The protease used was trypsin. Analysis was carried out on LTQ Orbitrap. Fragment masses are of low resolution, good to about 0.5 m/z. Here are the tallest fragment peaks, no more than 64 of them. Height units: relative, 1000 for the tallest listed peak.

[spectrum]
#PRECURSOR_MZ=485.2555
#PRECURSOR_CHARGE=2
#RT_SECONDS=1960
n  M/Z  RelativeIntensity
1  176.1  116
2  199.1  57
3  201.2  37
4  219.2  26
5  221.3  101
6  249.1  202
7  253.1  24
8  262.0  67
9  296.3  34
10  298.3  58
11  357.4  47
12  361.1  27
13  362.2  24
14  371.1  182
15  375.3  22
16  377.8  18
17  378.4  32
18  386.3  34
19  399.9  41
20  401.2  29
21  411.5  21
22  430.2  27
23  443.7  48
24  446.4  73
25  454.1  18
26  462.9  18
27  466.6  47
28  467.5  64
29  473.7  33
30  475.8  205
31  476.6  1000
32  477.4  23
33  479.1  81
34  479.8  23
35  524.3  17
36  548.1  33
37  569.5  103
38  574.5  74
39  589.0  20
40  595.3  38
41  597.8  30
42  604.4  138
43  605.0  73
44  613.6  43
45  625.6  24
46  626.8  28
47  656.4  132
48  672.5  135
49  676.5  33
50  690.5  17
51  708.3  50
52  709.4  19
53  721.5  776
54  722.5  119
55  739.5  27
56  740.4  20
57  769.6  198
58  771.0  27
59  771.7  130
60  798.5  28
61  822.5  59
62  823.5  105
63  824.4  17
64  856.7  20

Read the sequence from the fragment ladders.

Taking the precursor at m/z 485.2555 with its charge of 2+, we get a neutral mass of 968.496 Da.

The y ladder begins at 19.018 (water plus a proton) and is read from the C-terminus:
y 375.3: +356.3 = unidentified residues
y 446.4: +71.1 = A
y 574.5: +128.1 = K/Q
y 721.5: +147.0 = F
y 822.5: +101.0 = T
From the last y ion to the whole peptide (MH+): 147.0 = F

b series from the N-terminal end, starting value H+ (1.007):
b2 249.1: +248.1 = a gap, perhaps F + T, or M(+15.99) + T
b4 524.3: +275.2 = a gap, perhaps C(+57.02) + D, or F + K/Q, or K/Q + M(+15.99)
b5 595.3: +71.0 = A
b6 708.3: +113.0 = L/I
b7 823.5: +115.2 = D
The last b ion falls 128.0 short of MH+ minus water, which corresponds to K/Q

Peptide matched to the spectrum: FTFQAIDK, computed mass 968.497 Da. Caveat: nothing in these steps tells L from I or K from Q.

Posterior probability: 0.99
Fragment assignments:
  375.3 y(3)
  446.4 y(4)
  574.5 y(5)
  721.5 y(6)
  822.5 y(7)
  249.1 b(2)
  524.3 b(4)
  595.3 b(5)
  708.3 b(6)
  823.5 b(7)
  357.4 y(3)-H2O
  690.5 b(6)-H2O
  221.3 a(2)
  476.6 parent-H2O(2+)
  709.4 b(6) M+1
  722.5 y(6) M+1
  824.4 b(7) M+1